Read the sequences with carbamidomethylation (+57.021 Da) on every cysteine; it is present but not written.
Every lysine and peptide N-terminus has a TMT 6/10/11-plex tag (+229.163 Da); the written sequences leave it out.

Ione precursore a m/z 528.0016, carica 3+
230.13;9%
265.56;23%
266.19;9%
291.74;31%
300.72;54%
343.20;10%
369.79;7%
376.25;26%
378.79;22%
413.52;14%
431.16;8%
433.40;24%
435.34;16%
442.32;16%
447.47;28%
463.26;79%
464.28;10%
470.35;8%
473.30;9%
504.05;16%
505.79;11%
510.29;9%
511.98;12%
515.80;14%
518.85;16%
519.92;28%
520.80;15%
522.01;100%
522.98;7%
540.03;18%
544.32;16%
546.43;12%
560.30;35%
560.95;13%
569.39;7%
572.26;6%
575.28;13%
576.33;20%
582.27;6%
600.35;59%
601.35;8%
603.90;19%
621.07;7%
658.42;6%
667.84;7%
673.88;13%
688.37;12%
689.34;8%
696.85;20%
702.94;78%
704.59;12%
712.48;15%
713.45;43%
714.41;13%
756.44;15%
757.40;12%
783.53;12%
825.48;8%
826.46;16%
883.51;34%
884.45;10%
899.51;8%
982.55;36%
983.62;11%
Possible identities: {"IAWILGVHSK": "99%"}
Molecular formula: C70[13C]8H126N16[15N]2O16
Monoisotopic mass: 1580.9808 Da
Cleavages seen: 6 of 9
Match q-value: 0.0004
Species: Homo sapiens
Residues the ladder does not order: A2-I4, V7-H8
What each peak is:
230.13;9% = n/a
265.56;23% = n/a
266.19;9% = n/a
291.74;31% = n/a
300.72;54% = y3++ or b3++
343.20;10% = b1
369.79;7% = y5-H2O++
376.25;26% = y1
378.79;22% = y5++
413.52;14% = n/a
431.16;8% = n/a
433.40;24% = b6-H2O++
435.34;16% = y6++
442.32;16% = b6++
447.47;28% = n/a
463.26;79% = y2
464.28;10% = y2 iso1
470.35;8% = n/a
473.30;9% = n/a
504.05;16% = n/a
505.79;11% = n/a
510.29;9% = n/a
511.98;12% = n/a
515.80;14% = n/a
518.85;16% = n/a
519.92;28% = n/a
520.80;15% = n/a
522.01;100% = prec-H2O+++
522.98;7% = n/a
540.03;18% = n/a
544.32;16% = n/a
546.43;12% = n/a
560.30;35% = b8++
560.95;13% = n/a
569.39;7% = n/a
572.26;6% = a3
575.28;13% = n/a
576.33;20% = n/a
582.27;6% = n/a
600.35;59% = y3 or b3
601.35;8% = n/a
603.90;19% = b9++
621.07;7% = n/a
658.42;6% = n/a
667.84;7% = n/a
673.88;13% = n/a
688.37;12% = n/a
689.34;8% = n/a
696.85;20% = n/a
702.94;78% = n/a
704.59;12% = n/a
712.48;15% = n/a
713.45;43% = b4
714.41;13% = b4 iso1
756.44;15% = y5
757.40;12% = n/a
783.53;12% = n/a
825.48;8% = n/a
826.46;16% = b5
883.51;34% = b6
884.45;10% = b6 iso1
899.51;8% = n/a
982.55;36% = y7 or b7
983.62;11% = n/a

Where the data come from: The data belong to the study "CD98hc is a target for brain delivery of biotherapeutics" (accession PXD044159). Sample: Homo sapiens. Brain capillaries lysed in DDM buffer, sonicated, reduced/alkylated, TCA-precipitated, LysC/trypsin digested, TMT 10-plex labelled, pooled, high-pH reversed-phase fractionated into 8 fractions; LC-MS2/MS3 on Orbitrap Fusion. For digestion, trypsin was used. Which instrument and fragmentation? Orbitrap Fusion and CID. Fragments were measured at unit resolution, so match them within 0.5 m/z.